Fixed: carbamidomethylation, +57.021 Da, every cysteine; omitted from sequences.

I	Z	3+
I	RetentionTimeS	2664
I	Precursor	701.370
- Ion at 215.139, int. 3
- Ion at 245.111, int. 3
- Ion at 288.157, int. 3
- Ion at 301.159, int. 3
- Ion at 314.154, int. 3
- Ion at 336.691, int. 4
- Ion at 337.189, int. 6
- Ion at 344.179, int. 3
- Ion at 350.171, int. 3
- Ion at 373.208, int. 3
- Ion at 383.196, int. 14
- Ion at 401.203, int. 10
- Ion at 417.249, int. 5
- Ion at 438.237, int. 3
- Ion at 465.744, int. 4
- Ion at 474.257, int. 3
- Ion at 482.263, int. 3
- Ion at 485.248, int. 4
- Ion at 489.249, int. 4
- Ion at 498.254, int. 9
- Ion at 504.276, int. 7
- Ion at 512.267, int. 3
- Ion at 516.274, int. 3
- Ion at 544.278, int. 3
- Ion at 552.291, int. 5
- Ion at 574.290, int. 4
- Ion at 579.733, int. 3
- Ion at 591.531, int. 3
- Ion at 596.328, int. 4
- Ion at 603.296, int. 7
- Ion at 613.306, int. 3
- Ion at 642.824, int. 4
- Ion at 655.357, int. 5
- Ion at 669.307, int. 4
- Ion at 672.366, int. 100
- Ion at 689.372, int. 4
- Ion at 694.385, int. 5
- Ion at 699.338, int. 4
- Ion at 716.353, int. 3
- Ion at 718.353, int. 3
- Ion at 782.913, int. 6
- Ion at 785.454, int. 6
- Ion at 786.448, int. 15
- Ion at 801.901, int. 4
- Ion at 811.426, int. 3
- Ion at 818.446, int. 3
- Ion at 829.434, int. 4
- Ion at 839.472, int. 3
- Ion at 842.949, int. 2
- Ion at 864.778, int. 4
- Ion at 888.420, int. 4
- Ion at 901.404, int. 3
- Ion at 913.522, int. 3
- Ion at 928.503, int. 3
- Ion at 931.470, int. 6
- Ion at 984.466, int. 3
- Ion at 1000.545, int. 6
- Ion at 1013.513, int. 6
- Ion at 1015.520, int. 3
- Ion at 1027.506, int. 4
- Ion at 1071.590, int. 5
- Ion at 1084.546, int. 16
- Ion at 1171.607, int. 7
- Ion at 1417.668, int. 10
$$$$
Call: EAVTVSELTTASQLPASLER
Posterior probability: 0.99
Alternatives: none close
Mods: none | Theoretical neutral mass: 2101.0903 Da | Matched intensity: 57% | Cleavages seen: 11 of 19 | Protein: Glycine dehydrogenase (decarboxylating) (gcvP, A5FMT0) | Species: Flavobacterium johnsoniae | Order taken from the database: E1-T4, V5-E7, L18-R20
Matched peaks: 672.366 (y6) | 1084.546 (b11-H2O) | 383.196 (b4-H2O) | 401.203 (b4) | 498.254 (internal PASLE) | 1171.607 (b12-H2O) | 504.276 (y4) | 1000.545 (y9) | 1013.513 (b10-H2O) | 785.454 (y7) | 1071.590 (y10) | 417.249 (y3) | 336.691 (y6^2) | 829.434 (b8) | 811.426 (b8-H2O) | 913.522 (y8) | 482.263 (b5-H2O) | 373.208 (a4) | 288.157 (y5^2) | 215.139 (internal LT) | 716.353 (b7) | 842.949 (y16-NH3^2)

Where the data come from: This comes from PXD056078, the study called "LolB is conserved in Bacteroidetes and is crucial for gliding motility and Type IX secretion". Origin (species): Flavobacterium johnsoniae. The digest was prepared with trypsin. Instrument = timsTOF Pro.